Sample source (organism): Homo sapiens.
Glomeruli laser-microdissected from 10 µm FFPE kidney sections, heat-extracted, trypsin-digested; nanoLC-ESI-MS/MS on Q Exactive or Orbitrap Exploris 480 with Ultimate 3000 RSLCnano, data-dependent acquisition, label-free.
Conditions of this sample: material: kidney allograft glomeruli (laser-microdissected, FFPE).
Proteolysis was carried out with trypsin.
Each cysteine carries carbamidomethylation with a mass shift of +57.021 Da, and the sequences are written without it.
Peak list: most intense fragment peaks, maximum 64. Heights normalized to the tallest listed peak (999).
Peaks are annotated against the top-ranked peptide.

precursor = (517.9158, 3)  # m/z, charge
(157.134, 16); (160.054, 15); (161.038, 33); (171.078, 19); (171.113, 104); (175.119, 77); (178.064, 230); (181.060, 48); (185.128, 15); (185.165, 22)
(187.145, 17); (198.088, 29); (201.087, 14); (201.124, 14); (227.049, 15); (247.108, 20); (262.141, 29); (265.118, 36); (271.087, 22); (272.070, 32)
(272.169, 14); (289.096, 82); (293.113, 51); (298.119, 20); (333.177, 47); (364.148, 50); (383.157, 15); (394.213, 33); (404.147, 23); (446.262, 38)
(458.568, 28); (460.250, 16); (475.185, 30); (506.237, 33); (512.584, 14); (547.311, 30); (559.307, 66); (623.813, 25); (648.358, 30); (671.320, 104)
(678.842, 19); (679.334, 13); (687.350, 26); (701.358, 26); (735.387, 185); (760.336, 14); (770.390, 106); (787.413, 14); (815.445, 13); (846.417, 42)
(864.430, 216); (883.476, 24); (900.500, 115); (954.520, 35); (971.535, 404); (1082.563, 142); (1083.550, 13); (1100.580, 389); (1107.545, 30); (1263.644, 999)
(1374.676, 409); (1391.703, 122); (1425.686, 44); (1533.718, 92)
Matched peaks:
175.119  y1 +R
559.307  y4 +NNR
787.413  y6 +VE
394.213  y6²⁺
900.500  y7 +L
971.535  y8 +A
1100.580  y9 +E
1263.644  y10 +Y
1391.703  y11 +Q
289.096  b2 +CQ
671.320  y5-NH3
770.390  y6-NH3
883.476  y7-NH3
954.520  y8-NH3
1082.563  y9-H2O
1083.550  y9-NH3
623.813  y10-NH3²⁺
1374.676  y11-NH3
687.350  y11-H2O²⁺
271.087  b2-H2O
272.070  b2-NH3
157.134  AL-CO internal
185.128  AL internal
201.087  EA internal
265.118  YE-CO internal
293.113  YE internal
364.148  YEA internal
Likeliest peptide: CQYEALVENNRR, probability 99%
Calculated monoisotopic mass: 1550.7260 Da
Error: -0.3 ppm
Bonds covered: 8 of 11
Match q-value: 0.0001
Protein: Keratin, type I cuticular Ha6 (KRT36, O76013)
Protein positions: 267-278
Protein's organism: Homo sapiens
Stretches of unproven order: V7-E8, N9-R11
Probable second peptide in the scan: GLESTTLADK (2+), giving b2 171.113, y2 262.141, y3 333.177, y4 446.262, y5 547.311, y6 648.358, y7 735.387, y8 864.430